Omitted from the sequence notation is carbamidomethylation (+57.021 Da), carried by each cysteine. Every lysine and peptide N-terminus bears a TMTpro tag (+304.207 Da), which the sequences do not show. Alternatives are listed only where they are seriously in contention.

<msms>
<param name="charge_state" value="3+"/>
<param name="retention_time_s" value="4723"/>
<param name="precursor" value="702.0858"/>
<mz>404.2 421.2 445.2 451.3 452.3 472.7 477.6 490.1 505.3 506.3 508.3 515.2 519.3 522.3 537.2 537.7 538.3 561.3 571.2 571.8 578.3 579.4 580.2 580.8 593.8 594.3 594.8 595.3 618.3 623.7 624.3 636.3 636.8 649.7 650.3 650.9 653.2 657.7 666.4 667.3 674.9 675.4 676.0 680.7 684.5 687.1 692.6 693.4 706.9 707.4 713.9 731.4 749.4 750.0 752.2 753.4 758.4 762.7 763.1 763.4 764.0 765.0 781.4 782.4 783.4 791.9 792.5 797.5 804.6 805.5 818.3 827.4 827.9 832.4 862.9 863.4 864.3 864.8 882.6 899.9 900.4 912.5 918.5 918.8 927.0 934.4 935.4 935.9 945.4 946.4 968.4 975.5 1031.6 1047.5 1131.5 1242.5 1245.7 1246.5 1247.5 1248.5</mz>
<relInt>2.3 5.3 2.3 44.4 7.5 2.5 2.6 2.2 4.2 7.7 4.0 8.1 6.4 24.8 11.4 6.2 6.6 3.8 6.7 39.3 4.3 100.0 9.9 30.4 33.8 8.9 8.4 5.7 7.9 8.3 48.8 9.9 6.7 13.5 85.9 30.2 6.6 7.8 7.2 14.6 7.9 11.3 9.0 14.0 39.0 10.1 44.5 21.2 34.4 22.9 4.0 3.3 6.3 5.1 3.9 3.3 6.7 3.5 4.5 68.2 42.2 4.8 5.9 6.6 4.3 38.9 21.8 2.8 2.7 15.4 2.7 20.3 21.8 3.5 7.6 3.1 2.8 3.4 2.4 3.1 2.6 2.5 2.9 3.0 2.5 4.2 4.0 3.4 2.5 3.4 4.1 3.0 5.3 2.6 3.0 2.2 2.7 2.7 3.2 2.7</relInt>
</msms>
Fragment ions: y1 +K 451.3, y2 +A 522.3, y3 +G 579.4, y4 +L 692.6, y5 +L 805.5, y7 +LL 1031.6, y8 2+ +E 580.8, y9 2+ +H 649.7, b3 +ALM[Oxidation] 636.3, b7 2+ 537.2, b8 2+ +L 593.8, b9 2+ +L 650.3, b11 2+ +LL 763.4, b12 2+ +G 791.9, b13 2+ +A 827.9, b3-H2O 618.3, b4-H2O or y4-NH3 675.4, b10 2+ or y10 2+ 706.9, y1 isotope 452.3, y3 isotope 580.2
Matches:
1) ALM[Oxidation]GNHELLLLGAK (65%)
2) ALM[Oxidation]GNHELLLIGAK (30%)
Mass alone cannot separate the I and L versions.
Measured neutral mass: 2103.236 Da

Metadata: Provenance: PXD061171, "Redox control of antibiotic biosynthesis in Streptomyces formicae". This one is from Streptomyces formicae. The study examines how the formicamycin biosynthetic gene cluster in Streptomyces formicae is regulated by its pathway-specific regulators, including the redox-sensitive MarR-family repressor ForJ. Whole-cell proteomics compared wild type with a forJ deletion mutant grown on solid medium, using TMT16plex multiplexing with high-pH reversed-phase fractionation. Recorded for this sample: material: whole-cell biomass; medium: SFM agar; time: 5 days growth. For digestion, trypsin was used. Fragmentation was carried out by CID, with Orbitrap Eclipse as the instrument. Fragment tolerance: 0.5 m/z.